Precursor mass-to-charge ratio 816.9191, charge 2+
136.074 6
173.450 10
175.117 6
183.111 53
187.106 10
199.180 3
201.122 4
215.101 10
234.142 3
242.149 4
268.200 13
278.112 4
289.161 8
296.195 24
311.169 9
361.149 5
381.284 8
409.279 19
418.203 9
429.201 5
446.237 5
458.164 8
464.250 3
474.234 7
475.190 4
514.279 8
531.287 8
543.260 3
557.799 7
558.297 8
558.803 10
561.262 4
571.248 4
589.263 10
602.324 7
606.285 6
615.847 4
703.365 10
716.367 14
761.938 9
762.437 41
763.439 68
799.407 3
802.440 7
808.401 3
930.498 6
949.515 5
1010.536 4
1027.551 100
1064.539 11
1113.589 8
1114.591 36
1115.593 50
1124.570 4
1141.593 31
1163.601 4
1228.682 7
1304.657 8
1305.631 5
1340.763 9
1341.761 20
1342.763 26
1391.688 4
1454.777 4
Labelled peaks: 175.117 y1 +R, 289.161 y2 +N, 418.203 y3 +E, 531.287 y4 +I, 602.324 y5 +A, 716.367 y6 +N, 930.498 y8 +LT, 1027.551 y9 +P, 514.279 y9++, 1141.593 y10 +N, 1304.657 y11 +Y, 1391.688 y12 +S, 242.149 b3 +AGL, 606.285 b6 +SYN, 1124.570 y10-NH3, 311.169 b4-H2O, 474.234 b5-H2O, 589.263 b6-NH3, 808.401 prec-NH3++, 136.074 imm Y
Peptide candidates:
  AGLSYNPLTNAIENR (0.99)
Mods: none; Formula: C70H113N21O24; Calculated monoisotopic mass: 1631.8267 Da; Precursor error: -1.9 ppm; Share of listed intensity explained: 32%; Bond coverage: 11 of 14; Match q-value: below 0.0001; Source protein: DUF4317 family protein (ABID13_000107, A0AA41FB95); Taxon: Enterocloster citroniae

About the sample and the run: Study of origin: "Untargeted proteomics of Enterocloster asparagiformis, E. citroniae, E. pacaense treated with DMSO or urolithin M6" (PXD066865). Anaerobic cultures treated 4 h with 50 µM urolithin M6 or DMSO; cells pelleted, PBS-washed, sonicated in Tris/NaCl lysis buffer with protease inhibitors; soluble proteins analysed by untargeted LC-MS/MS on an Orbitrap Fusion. The sample: material: cell lysate; treatment: vehicle (DMSO); time: 4 h. Proteolysis was carried out with trypsin. The mass spectrometer used for acquisition was Orbitrap Fusion.